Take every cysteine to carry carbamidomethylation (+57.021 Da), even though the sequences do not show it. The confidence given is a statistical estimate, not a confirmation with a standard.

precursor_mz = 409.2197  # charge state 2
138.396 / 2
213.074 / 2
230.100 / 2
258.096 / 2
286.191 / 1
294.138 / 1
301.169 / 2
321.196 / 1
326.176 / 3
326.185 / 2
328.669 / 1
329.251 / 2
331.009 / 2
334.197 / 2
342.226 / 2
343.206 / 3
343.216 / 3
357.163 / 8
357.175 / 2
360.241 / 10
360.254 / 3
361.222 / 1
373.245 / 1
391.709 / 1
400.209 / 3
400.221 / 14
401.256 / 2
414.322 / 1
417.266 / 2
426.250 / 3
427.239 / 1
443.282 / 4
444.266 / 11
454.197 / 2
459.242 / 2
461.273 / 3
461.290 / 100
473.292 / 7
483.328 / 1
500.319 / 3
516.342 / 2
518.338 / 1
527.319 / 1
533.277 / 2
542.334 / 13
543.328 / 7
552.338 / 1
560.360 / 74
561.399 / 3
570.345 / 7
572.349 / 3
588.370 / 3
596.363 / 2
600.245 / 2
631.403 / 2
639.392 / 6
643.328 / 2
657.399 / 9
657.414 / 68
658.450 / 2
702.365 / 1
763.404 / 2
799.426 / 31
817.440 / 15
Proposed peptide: CPVTGKR
Match confidence: confident
Molecular formula: C33H60N12O10S
Calculated mass: 816.4276 Da
Bonds covered: 5 of 6
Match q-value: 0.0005
Order not shown by the fragments: G5-K6
Annotated peaks:
230.100 → a2
258.096 → b2
286.191 → y2-NH3
343.216 → y3-NH3
357.163 → b3
360.241 → y3
400.221 → p-H2O^2
443.282 → y4-H2O
444.266 → y4-NH3
461.290 → y4
543.328 → y5-NH3
560.360 → y5
643.328 → b6
657.414 → y6

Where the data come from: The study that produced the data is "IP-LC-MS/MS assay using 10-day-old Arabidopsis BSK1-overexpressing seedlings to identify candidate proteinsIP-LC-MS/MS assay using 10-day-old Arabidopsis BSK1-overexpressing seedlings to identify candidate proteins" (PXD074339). The sample was obtained from Arabidopsis thaliana. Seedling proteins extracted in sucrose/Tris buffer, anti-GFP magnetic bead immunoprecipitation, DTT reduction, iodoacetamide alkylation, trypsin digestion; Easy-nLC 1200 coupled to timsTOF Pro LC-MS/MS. The sample: material: seedlings; time: 10 days; extract: anti-GFP immunoprecipitation. Protein cleavage by trypsin. Fragmentation: CID; instrument: timsTOF Pro.